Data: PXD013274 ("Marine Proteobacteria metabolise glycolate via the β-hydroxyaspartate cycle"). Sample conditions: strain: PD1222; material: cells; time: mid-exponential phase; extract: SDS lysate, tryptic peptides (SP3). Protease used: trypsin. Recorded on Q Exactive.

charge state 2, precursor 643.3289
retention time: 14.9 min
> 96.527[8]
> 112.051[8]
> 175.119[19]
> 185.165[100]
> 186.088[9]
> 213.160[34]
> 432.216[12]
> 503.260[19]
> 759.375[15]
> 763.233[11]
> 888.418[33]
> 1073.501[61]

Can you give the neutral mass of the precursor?
It is 1284.643 Da, since (m/z − 1.00728) × 2 gives that value.

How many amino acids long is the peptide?
12 amino acid residues.

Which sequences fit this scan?
VIGQEQQAAADR
P(correct): 0.99

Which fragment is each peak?
y(1) 175.119, a(2) 185.165, GQ internal 186.088, b(2) 213.160, y(4) 432.216, y(5) 503.260, y(7) 759.375, y(8) 888.418, y(10) 1073.501